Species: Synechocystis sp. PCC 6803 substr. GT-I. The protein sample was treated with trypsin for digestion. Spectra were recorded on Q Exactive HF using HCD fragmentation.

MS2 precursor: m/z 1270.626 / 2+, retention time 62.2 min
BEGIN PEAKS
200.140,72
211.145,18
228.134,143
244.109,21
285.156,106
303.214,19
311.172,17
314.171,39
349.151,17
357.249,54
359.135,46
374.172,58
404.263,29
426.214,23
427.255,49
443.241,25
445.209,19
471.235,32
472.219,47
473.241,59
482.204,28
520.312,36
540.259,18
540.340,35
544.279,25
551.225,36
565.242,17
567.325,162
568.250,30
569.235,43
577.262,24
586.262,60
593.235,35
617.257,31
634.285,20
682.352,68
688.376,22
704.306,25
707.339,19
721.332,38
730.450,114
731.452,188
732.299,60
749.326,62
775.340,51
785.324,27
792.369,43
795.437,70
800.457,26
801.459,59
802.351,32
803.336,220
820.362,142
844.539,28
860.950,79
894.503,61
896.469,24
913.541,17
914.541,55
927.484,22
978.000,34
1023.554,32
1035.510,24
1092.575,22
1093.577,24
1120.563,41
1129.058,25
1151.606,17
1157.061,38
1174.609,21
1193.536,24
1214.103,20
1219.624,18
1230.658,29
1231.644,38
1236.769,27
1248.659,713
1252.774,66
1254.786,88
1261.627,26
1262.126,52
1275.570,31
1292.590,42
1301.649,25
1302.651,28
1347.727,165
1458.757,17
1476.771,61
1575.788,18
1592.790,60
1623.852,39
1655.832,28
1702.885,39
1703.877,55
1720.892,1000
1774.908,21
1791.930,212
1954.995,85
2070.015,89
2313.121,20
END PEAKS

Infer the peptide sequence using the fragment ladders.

Charge 2+ and m/z 1270.626 put the neutral mass of the precursor at 2539.237 Da.

The y ions, taken from the C-terminus, build up from water plus a proton (19.018):
y2 303.214: +284.196 = a gap (could be K + R, in either order)
y3 404.263: +101.049 = T
y4 567.325: +163.062 = Y
y5 682.352: +115.027 = D
y6 795.437: +113.085 = L/I
y7 894.503: +99.066 = V
y8 1023.554: +129.051 = E
y9 1151.606: +128.052 = Q
y10 1248.659: +97.053 = P
y11 1347.727: +99.068 = V
y12 1476.771: +129.044 = E
y13 1623.852: +147.081 = F
y14 1720.892: +97.040 = P
y15 1791.930: +71.038 = A
y16 1954.995: +163.065 = Y
y17 2070.015: +115.020 = D
y19 2313.121: +243.106 = a gap (could be D + K, or G + W, in either order)
From the last y ion to the intact peptide (MH+): 227.12 = a gap (could be A + R, or L/I + N, or Q + V, in either order)

Beginning at a proton (1.007), read the b ions from the N-terminus:
b2 228.134: +227.127 = a gap (could be A + R, or L/I + N, or Q + V, in either order)
b3 285.156: +57.022 = G
b4 471.235: +186.079 = W
b5 586.262: +115.027 = D
b6 749.326: +163.064 = Y
b7 820.362: +71.036 = A
b? 1193.536: +373.174 = a stretch of undetermined residues
b? 1292.590: +99.054 = V

That gives (227.127 Da)GWDYAPFEVPQEVLDYT(284.196 Da); these steps do not settle the rest. L stands for leucine or isoleucine, which have the same mass.

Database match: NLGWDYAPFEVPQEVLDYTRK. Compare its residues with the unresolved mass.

227.127 = NL (calculated 227.127)
284.196 = RK (calculated 284.196)
Its calculated mass is 2539.238 Da, and the precursor gives 2539.237.

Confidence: 99%
Peak labels: 1720.892 y14, 1248.659 y10, 803.336 b7-NH3, 1791.930 y15, 1347.727 y11, 567.325 y4, 228.134 b2, 820.362 b7, 285.156 b3, 2070.015 y17, 1954.995 y16, 860.950 y14^2, 200.140 a2, 795.437 y6, 682.352 y5, 749.326 b6, 1476.771 y12, 894.503 y7, 732.299 b6-NH3, 586.262 b5, 473.241 int. PFEV, 374.172 int. PFE, 1703.877 y14-NH3, 1262.126 parent-H2O^2 M+1, 472.219 int. LGWD, 359.135 int. GWD, 792.369 a7, 569.235 b5-NH3, 1292.590 b11, 1623.852 y13, 1702.885 y14-H2O, 721.332 a6, 1157.061 y19^2, 1231.644 y10-NH3, 978.000 y16^2, 1023.554 y8, 471.235 b4, 802.351 b7-H2O, 1275.570 b11-NH3, 568.250 b5-H2O, 1230.658 y10-H2O, 404.263 y3, 1261.627 parent-H2O^2, 443.241 a4, 1193.536 b10, 896.469 y15^2, 1035.510 y17^2, 1774.908 y15-NH3, 244.109 int. GW, 2313.121 y19, 303.214 y2, 445.209 int. APFE, 1151.606 y9, 1458.757 y12-H2O